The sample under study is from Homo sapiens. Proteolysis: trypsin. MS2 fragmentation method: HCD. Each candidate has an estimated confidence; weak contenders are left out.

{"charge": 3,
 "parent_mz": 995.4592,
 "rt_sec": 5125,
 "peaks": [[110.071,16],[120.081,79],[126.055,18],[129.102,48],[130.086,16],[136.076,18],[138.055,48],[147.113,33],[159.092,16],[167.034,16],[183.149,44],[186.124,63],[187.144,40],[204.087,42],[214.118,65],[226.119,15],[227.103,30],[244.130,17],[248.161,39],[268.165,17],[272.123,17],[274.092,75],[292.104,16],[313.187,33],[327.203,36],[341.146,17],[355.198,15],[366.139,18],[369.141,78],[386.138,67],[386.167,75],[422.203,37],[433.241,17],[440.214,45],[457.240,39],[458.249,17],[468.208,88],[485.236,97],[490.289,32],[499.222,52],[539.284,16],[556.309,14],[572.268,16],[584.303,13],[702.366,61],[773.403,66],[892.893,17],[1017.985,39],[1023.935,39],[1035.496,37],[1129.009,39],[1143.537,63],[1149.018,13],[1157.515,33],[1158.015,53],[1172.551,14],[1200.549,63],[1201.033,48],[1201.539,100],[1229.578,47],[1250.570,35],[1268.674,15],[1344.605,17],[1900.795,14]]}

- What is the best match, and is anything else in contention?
  * N(deam)GVNVVSGPIFDYNYDGHFDAPDEITK (confidence 99%)

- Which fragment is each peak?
  H immonium 110.071, F immonium 120.081, y1-H2O 129.102, y1-NH3 130.086, Y immonium 136.076, y1 147.113, int VN-CO 186.124, int VN 214.118, a3 244.130, y2 248.161, int GPI 268.165, b3 272.123, int VNV 313.187, int SGPI 355.198, b4-NH3 369.141, b4 386.167, a5 457.240, b5-NH3 468.208, b5 485.236, y4 490.289, a6 556.309, b6 584.303, y6 702.366, y7 773.403, y15++ 892.893, y17++ 1023.935, y9 1035.496, y19++ 1129.009, y20++ 1157.515, y20++ M+1 1158.015, y10 1172.551, y21++ 1201.033, y21++ M+1 1201.539, y11 1229.578, y22++ 1250.570, y12 1344.605

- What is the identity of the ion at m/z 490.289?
  That peak, m/z 490.289, is y4: the last 4 residues (EITK), charge 1+.

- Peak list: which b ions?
  b3, b4, b5 and b6.

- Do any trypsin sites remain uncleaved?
  No missed sites.

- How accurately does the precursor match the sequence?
  The error is +1.5 ppm relative to the theoretical m/z of 995.4577.